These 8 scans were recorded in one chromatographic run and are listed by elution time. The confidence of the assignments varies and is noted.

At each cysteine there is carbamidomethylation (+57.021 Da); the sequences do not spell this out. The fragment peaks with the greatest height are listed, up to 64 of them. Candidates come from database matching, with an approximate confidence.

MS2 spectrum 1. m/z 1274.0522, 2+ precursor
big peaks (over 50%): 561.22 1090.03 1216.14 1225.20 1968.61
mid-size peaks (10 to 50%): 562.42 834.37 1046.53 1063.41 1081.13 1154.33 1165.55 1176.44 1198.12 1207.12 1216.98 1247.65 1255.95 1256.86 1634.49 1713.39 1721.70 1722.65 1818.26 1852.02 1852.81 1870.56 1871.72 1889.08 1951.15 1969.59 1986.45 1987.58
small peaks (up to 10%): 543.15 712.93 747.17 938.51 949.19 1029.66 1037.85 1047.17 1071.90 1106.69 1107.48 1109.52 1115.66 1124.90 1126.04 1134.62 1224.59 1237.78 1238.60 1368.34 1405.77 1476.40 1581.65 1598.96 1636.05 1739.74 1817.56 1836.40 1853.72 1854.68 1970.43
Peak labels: {"543.15": "y5-H2O", "561.22": "y5", "562.42": "y5 isotope", "747.17": "y7", "834.37": "y8", "1046.53": "y20++", "1063.41": "y10", "1081.13": "y21-H3PO4++", "1176.44": "y11", "1225.20": "parent-H3PO4++", "1405.77": "y13", "1581.65": "b15-NH3", "1721.70": "y17", "1722.65": "y17 isotope", "1870.56": "b18-NH3", "1871.72": "b18-NH3 isotope", "1968.61": "b19-H2O", "1969.59": "b19-H2O isotope"}
Peptide: NSSS[+79.9663]PCISGTAQTLNDSSVPSETK - 80%; or NSS[+79.9663]SPCISGTAQTLNDSSVPSETK - 5%; or NS[+79.9663]SSPCISGTAQTLNDSSVPSETK - 5%
Localization is not certain.

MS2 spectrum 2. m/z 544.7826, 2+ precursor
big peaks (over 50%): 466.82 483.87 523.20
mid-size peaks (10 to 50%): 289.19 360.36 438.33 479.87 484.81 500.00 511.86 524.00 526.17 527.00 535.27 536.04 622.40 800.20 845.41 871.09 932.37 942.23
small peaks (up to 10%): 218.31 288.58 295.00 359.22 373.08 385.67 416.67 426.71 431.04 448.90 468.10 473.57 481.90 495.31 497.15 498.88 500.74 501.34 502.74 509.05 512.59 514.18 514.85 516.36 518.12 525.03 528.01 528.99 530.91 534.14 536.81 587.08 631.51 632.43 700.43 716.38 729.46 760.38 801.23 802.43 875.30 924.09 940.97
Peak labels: none made
Peptide: unidentified

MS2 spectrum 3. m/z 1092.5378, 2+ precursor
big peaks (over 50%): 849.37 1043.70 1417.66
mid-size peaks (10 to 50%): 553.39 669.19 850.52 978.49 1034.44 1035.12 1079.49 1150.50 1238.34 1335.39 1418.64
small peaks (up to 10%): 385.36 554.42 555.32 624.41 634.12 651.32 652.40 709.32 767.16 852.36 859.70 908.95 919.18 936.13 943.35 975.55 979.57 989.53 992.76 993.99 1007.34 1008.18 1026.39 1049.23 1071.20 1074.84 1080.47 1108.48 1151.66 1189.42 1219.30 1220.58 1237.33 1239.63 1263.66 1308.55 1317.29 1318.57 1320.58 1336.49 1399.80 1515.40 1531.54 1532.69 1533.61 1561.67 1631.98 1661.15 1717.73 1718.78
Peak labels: {"385.36": "y3", "553.39": "y5", "554.42": "y5 isotope", "555.32": "b6-H3PO4", "624.41": "y6", "669.19": "b7-H3PO4", "709.32": "y14++", "767.16": "b7", "849.37": "y8", "850.52": "y8 isotope", "908.95": "y18++", "943.35": "y19-H3PO4++", "978.49": "y9", "979.57": "y9 isotope", "992.76": "y19++", "1007.34": "b11-H3PO4", "1008.18": "b11-H3PO4 isotope", "1034.44": "b10", "1043.70": "parent-H3PO4++", "1079.49": "y10", "1080.47": "y10 isotope", "1108.48": "b12-H3PO4", "1150.50": "y11", "1151.66": "y11 isotope", "1189.42": "b12-NH3", "1237.33": "b13-H3PO4", "1263.66": "y12", "1318.57": "b13-NH3", "1320.58": "y13", "1335.39": "b13", "1336.49": "b13 isotope", "1399.80": "y14-H2O", "1417.66": "y14", "1418.64": "y14 isotope", "1533.61": "b16-H3PO4", "1717.73": "y17", "1718.78": "y17 isotope"}
Peptide: SIS[+79.9663]VGENPGLATEPQAPAPIR - 65%; or S[+79.9663]ISVGENPGLATEPQAPAPIR - 35%
Localization is not certain.

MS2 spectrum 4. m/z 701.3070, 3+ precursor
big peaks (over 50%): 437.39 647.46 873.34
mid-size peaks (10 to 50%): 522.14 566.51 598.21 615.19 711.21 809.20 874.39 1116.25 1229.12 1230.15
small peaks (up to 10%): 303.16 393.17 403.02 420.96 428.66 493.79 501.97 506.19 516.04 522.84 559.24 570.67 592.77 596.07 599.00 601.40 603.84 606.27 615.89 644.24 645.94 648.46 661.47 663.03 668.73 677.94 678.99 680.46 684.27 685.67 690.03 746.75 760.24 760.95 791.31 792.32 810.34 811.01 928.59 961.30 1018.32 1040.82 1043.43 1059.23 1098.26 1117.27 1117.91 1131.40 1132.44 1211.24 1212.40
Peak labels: {"303.16": "y2", "437.39": "y7++", "493.79": "y8++", "522.14": "y9++", "566.51": "b11-H3PO4++", "598.21": "b6-H3PO4", "603.84": "y10++", "606.27": "b11-H2O++", "615.19": "b11++ or b12-H3PO4++", "647.46": "y11++", "711.21": "b7-H3PO4", "809.20": "b7", "810.34": "b7 isotope", "811.01": "y14++", "873.34": "y7", "874.39": "y7 isotope", "961.30": "b9-H3PO4", "1018.32": "b10-H3PO4", "1043.43": "y9", "1059.23": "b9", "1098.26": "b10-H2O", "1116.25": "b10", "1117.27": "b10 isotope", "1131.40": "b11-H3PO4", "1132.44": "b11-H3PO4 isotope", "1229.12": "b11", "1230.15": "b11 isotope"}
Peptide: AS[+79.9663]NETLISYGIPDNDEQR - 80%; or ASNET[+79.9663]LISYGIPDNDEQR - 15%
Localization is not certain.

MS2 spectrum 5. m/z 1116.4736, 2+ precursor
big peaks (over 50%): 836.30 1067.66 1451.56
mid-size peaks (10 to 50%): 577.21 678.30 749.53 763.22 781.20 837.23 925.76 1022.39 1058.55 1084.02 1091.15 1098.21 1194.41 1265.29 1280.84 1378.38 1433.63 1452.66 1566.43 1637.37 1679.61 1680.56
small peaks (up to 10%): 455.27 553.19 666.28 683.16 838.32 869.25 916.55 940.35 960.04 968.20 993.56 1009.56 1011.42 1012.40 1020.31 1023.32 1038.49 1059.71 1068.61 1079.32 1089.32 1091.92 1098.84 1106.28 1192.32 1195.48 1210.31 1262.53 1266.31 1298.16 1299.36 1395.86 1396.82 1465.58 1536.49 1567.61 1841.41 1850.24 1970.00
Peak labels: {"455.27": "b5-H3PO4", "553.19": "b5", "577.21": "y5", "666.28": "b6", "678.30": "y6", "683.16": "b7-H3PO4", "749.53": "y7", "763.22": "b7-H2O", "781.20": "b7", "836.30": "y8", "837.23": "y8 isotope", "869.25": "b9-H3PO4", "916.55": "y18-H2O++", "925.76": "y18++", "940.35": "b10-H3PO4", "960.04": "y19-H3PO4++", "1011.42": "b11-H3PO4", "1020.31": "b10-H2O", "1022.39": "y9", "1023.32": "y9 isotope", "1038.49": "b10", "1067.66": "parent-H3PO4++", "1106.28": "y10-NH3", "1192.32": "b12-H2O", "1194.41": "y11", "1195.48": "y11 isotope", "1210.31": "b12", "1265.29": "y12", "1266.31": "y12 isotope", "1378.38": "b13-H2O", "1433.63": "y14-H2O", "1451.56": "y14", "1452.66": "y14 isotope", "1465.58": "b14-H2O", "1536.49": "b15-H2O", "1566.43": "y15", "1567.61": "y15 isotope", "1679.61": "y16", "1680.56": "y16 isotope"}
Peptide: SQS[+79.9663]GILDGEAATWSATGEESR - 95%

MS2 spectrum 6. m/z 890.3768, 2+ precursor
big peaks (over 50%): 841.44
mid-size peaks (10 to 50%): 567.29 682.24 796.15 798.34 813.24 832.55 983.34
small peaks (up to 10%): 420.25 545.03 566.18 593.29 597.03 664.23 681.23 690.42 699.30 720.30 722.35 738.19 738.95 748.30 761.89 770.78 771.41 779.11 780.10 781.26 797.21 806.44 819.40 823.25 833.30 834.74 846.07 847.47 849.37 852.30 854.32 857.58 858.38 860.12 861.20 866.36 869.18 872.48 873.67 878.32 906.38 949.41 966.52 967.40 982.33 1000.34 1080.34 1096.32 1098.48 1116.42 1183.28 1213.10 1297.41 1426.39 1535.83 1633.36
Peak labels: {"420.25": "y4", "567.29": "y5", "597.03": "b5", "664.23": "y6-H2O", "682.24": "y6", "699.30": "b7-H3PO4", "748.30": "y14-H3PO4++", "779.11": "b7-H2O", "780.10": "b7-NH3", "796.15": "y7-NH3", "798.34": "b8-H3PO4", "813.24": "y7", "841.44": "parent-H3PO4++", "866.36": "y8-H2O", "878.32": "b8-H2O", "949.41": "b9-H2O", "967.40": "b9", "983.34": "y9", "1000.34": "b10-H3PO4", "1080.34": "b10-H2O", "1098.48": "b10"}
Peptide: SVS[+79.9663]ENSLVAMDFSGEK - 80%; or S[+79.9663]VSENSLVAMDFSGEK - 15%
Localization is not certain.

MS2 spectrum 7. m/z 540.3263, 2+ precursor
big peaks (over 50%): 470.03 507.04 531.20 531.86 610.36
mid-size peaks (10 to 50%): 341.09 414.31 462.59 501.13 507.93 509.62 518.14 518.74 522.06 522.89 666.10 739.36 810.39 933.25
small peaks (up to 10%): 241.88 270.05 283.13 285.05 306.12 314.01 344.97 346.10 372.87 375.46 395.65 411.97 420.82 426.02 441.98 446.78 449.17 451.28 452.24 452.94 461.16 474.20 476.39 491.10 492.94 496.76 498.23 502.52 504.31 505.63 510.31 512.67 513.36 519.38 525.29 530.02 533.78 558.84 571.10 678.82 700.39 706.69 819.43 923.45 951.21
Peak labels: none made
Peptide: unidentified

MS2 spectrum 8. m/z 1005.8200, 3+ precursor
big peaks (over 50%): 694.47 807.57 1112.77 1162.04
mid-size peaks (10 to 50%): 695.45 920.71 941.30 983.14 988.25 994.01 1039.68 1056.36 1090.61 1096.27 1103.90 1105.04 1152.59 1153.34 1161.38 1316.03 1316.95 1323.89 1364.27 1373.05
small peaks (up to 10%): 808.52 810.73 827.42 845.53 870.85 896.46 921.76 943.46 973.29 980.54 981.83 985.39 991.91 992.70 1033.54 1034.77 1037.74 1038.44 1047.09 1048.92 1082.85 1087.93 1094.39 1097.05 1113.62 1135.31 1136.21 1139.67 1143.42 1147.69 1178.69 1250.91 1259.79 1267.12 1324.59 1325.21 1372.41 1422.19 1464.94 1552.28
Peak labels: {"694.47": "y6", "695.45": "y6 isotope", "807.57": "y7", "808.52": "y7 isotope", "827.42": "b15-H3PO4++", "870.85": "b16-H3PO4++", "920.71": "y8", "921.76": "y8 isotope", "941.30": "y18++", "983.14": "b18-H2O++", "988.25": "b8-H2O", "991.91": "b18++", "1039.68": "b19-H2O++", "1056.36": "b20-H3PO4++", "1090.61": "y10", "1096.27": "b20-H2O++", "1105.04": "b20++", "1112.77": "b21-H3PO4++", "1135.31": "b9", "1136.21": "b9 isotope", "1152.59": "b21-H2O++", "1153.34": "y22-H3PO4++ or b21-NH3++", "1161.38": "b21++ or b22-H3PO4++", "1259.79": "b23++", "1267.12": "b24-H3PO4++", "1316.03": "b24++", "1323.89": "b25-H3PO4++", "1372.41": "b26-H3PO4++", "1373.05": "b25++"}
Peptide: SDSRS[+79.9663]ES[+79.9663]PEPGYVVTSSGLLLPVLLPR - 30%; or SDS[+79.9663]RSES[+79.9663]PEPGYVVTSSGLLLPVLLPR - 30%; or S[+79.9663]DSRSES[+79.9663]PEPGYVVTSSGLLLPVLLPR - 15%; or SDS[+79.9663]RS[+79.9663]ESPEPGYVVTSSGLLLPVLLPR - 5%
Localization is not certain.

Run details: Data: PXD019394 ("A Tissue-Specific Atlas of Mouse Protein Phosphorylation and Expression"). Derived from Mus musculus. Sample details: run type: fraction series; material: testis; extract: phosphopeptides, SCX-IMAC enrichment; fraction: 3. The protease used was trypsin. The peptide ions were fragmented by CID; the mass spectrometer was LTQ Orbitrap. The fragment scans are low resolution (about ±0.5 m/z).